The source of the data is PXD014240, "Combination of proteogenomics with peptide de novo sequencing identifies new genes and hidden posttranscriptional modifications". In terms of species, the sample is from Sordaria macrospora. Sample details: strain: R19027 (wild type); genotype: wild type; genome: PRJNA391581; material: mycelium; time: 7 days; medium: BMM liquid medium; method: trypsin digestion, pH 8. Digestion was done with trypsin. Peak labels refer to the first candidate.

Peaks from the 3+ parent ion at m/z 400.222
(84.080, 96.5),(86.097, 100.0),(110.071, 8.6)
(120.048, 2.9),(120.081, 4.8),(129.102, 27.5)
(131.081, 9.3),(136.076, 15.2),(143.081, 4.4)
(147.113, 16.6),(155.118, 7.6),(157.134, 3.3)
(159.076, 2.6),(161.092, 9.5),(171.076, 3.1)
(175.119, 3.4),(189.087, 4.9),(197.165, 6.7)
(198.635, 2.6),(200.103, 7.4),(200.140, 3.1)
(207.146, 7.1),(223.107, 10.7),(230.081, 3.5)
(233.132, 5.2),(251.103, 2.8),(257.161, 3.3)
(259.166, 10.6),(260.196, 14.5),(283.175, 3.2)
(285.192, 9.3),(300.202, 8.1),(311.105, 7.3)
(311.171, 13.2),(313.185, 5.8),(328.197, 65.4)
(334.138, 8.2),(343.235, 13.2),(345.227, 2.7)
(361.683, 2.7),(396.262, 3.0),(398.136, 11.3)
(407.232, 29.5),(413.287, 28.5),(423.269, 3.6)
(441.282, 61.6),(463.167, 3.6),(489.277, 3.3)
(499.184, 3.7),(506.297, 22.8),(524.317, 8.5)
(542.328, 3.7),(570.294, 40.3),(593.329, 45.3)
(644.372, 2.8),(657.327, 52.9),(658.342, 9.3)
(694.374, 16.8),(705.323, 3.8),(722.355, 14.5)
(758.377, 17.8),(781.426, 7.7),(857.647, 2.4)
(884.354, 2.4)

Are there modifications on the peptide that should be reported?
The answer is yes: oxidation on M9.

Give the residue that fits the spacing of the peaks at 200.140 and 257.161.
The spacing of 57.021 matches glycine (G), whose residue mass is 57.021.

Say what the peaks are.
86.097,Imm-L/I
84.080,Imm-K-NH3
328.197,b4
441.282,b5
657.327,y5
593.329,y5-CH4SO
570.294,y4
407.232,y3
413.287,a5
129.102,y1-H2O
506.297,y4-CH4SO
758.377,y6
694.374,y6-CH4SO
147.113,y1
136.076,Imm-Y
260.196,y2
311.171,b4-NH3
343.235,y3-CH4SO
398.136,internal SYM(ox)
223.107,internal SY-CO
161.092,internal TS-CO
524.317,b6-H2O
300.202,a4
200.103,internal AGA
311.105,internal YM(ox)
313.185,internal AGAI
189.087,internal TS
120.081,b3-H2O^2
499.184,internal TSYM(ox)
542.328,b6
423.269,b5-H2O
257.161,b3
200.140,b2
171.076,internal TS-H2O
251.103,internal SY

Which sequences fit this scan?
KAGAITSYM(ox)IK
Chance of being right: 0.99

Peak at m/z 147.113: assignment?
The ion y1 gives the peak at m/z 147.113; it corresponds to the last residue (K), charge 1+.

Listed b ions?
b2, b3, b4, b5 and b6.